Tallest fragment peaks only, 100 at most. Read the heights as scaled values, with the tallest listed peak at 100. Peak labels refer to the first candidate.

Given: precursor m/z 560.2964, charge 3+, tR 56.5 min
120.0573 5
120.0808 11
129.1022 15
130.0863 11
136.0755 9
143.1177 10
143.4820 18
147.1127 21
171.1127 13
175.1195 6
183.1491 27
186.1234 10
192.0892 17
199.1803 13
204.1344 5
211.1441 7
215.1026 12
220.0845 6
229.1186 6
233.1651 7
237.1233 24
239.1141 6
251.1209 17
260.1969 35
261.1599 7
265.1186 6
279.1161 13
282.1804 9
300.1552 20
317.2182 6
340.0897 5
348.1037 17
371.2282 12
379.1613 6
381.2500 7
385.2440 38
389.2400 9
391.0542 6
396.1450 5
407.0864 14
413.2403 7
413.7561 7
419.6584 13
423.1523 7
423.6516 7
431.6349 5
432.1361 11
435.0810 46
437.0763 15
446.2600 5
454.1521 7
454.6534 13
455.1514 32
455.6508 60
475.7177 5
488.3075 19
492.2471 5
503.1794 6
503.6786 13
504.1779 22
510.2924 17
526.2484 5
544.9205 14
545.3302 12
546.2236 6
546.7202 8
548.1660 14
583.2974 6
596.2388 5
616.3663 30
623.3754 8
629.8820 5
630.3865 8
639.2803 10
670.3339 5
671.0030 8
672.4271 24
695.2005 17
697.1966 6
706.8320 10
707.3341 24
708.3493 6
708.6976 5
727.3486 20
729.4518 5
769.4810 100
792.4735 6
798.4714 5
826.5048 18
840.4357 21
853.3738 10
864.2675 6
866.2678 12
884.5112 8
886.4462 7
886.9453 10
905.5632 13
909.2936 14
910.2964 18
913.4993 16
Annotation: 147.1127 y1 +K, 260.1969 y2 +I, 446.2600 y3 +E[Carbamidomethyl], 545.3302 y4 +V, 616.3663 y5 +A, 729.4518 y6 +I, 826.5048 y7 +P, 413.7561 y7^2, 265.1186 b2 +TY, 379.1613 b3 +N, 492.2471 b4 +I, 639.2803 b5 +M[Oxidation], 853.3738 b7 +VD, 129.1022 y1-H2O, 130.0863 y1-NH3, 237.1233 a2, 136.0755 imm(Y)
Likeliest peptide: TYNIM[Oxidation]VDPIAVE[Carbamidomethyl]IK
Confidence in the match: toss-up, 45%
Close rivals: TYNIM[Oxidation]VD[Carbamidomethyl]PIAVEIK (long shot, 10%); something unlisted (toss-up, 45%)
The site of the modification is ambiguous.
Neutral mass: 1677.867 Da

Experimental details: The sample was taken from Caenorhabditis elegans. Sample conditions: treatment: BS3 cross-linking; dose: 0.5 mM BS3; extract: in-gel trypsin digest of cross-linked bands. For digestion, trypsin was used. Analysis was carried out on Orbitrap Ascend.